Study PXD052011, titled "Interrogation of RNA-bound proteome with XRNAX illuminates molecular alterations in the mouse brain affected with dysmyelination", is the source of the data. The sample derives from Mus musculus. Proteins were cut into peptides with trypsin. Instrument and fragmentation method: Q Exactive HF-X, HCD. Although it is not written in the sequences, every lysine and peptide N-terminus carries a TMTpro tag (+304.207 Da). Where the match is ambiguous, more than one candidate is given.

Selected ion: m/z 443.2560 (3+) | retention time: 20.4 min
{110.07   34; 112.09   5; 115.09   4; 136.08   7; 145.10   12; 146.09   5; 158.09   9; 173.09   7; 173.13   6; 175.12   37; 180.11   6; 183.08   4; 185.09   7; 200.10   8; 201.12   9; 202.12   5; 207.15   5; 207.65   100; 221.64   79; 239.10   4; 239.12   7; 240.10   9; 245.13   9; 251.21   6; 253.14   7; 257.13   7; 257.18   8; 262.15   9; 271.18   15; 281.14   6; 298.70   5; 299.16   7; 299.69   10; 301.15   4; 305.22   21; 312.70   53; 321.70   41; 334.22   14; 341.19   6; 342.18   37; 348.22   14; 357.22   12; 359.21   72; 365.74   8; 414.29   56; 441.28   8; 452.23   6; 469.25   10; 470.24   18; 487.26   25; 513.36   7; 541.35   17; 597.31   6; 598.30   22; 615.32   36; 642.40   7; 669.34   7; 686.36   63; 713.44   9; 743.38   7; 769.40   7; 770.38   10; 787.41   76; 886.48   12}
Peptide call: HVTAQQPSR (secure, 99%)
Mods: only the fixed ones
Matched intensity: 71%
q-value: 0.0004
Protein match: Heterogeneous nuclear ribonucleoprotein D-like (Hnrnpdl, D3YTQ3)
Position in protein: 60-68
Organism: Mus musculus
Observed mass: 1326.746 Da
Fragment ions: b1++ 221.64; y7 787.41; y3 359.21; y6 686.36; b3-H2O++ 312.70; b3++ 321.70; y1 175.12; y3-NH3 342.18; y5 615.32; immonium H 110.07; y4 487.26; y5-NH3 598.30; y4-NH3 470.24; b2++ 271.18; b4-H2O++ 348.22; y8 886.48; b4++ 357.22; int(TA-CO) 145.10; y4-H2O 469.25; y7-NH3 770.38; y2-NH3 245.13; y1-NH3 158.09; b4 713.44; int(VT) 201.12; y2 262.15; int(AQ) 200.10; b3 642.40; y7-H2O 769.40; int(TA) 173.09; int(QQ) 257.13; a2 513.36; y6-NH3 669.34; int(PS) 185.09; y5-H2O++ 299.16; y3-H2O 341.19; y3++ 180.11; int(VT-CO) 173.13; y5-H2O 597.31; immonium R-NH3 112.09; int(TAQ) 301.15